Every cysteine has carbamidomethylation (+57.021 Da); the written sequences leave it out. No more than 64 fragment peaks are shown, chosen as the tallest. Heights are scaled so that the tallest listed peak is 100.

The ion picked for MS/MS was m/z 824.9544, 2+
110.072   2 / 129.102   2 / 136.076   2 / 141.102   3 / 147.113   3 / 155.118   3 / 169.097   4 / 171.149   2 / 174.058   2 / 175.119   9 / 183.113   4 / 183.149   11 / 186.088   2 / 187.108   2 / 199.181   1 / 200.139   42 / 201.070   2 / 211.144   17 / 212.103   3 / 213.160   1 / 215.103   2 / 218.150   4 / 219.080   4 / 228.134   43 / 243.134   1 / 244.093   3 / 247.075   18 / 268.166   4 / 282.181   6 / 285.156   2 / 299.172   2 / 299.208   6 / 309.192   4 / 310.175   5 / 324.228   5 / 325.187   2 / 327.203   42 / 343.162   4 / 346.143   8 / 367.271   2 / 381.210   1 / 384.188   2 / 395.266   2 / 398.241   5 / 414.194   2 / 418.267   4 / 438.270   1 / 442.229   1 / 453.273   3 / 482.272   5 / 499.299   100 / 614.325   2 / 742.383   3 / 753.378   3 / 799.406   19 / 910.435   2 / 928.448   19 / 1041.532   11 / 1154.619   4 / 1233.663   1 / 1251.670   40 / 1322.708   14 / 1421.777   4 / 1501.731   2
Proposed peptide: NLVAPLIEGGADPNIR
ID confidence: high
Modifications: none | Elemental formula: C72H121N21O23 | Backbone bonds with an ion: 11 of 15 | Neutral mass: 1647.894 Da | Residues whose order the peaks leave open: N1-L2, G10-A11, P13-I15
Peaks accounted for:
mz,ion
141.102,AP-CO internal
169.097,AP internal
175.119,y1
183.149,PL-CO internal
186.088,GGA internal
200.139,a2
211.144,PL internal
212.103,PN internal
213.160,LV internal
228.134,b2
243.134,IE internal
244.093,EGG internal
268.166,VAP internal
282.181,APL internal
299.208,a3
309.192,b3-H2O
310.175,b3-NH3
324.228,PLI internal
325.187,PNI internal
327.203,b3
381.210,b4-NH3
395.266,APLI internal
398.241,b4
453.273,PLIE internal
482.272,y4-NH3
499.299,y4
614.325,y5
742.383,y7
799.406,y8
910.435,y9-H2O
928.448,y9
1041.532,y10
1154.619,y11
1233.663,y12-H2O
1251.670,y12
1322.708,y13
1421.777,y14

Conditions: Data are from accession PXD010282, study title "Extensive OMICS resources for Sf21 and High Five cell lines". Species in the dataset: Spodoptera frugiperda and Trichoplusia ni. Protein digestion was performed with trypsin. Note that fragments of known charge are reported as if singly charged.